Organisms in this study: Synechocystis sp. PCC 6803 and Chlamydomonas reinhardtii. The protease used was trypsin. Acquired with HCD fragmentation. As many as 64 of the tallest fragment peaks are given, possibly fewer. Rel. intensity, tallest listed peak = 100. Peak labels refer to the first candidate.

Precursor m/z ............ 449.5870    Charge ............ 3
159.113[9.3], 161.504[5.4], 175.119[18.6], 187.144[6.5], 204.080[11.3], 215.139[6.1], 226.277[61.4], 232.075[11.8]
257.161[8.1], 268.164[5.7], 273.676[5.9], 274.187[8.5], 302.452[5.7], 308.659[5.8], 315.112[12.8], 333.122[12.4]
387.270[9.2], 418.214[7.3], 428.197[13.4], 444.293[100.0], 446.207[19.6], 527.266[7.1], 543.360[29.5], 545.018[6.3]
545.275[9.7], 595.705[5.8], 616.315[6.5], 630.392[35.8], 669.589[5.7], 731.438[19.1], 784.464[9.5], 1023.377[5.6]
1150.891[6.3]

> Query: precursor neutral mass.
Multiplying (m/z − 1.00728) by 3 gives a neutral mass of 1345.739 Da.

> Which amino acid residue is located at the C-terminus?
Arginine, written R.

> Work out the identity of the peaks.
175.119 [y1] | 187.144 [internal TL-CO] | 204.080 [a2] | 215.139 [internal TL] | 232.075 [b2] | 257.161 [y2-NH3] | 274.187 [y2] | 315.112 [b3-H2O] | 333.122 [b3] | 387.270 [y3] | 418.214 [a4] | 428.197 [b4-H2O] | 444.293 [y4] | 446.207 [b4] | 527.266 [b5-H2O] | 543.360 [y5] | 545.275 [b5] | 616.315 [b6] | 630.392 [y6] | 731.438 [y7] | 784.464 [y8-H2O]

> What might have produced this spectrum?
C(+57.02)ATLVATSVGLVR (confidence 0.99)

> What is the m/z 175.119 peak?
That peak, m/z 175.119, is y1: the last residue (R), charge 1+.

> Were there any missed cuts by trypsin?
It has none.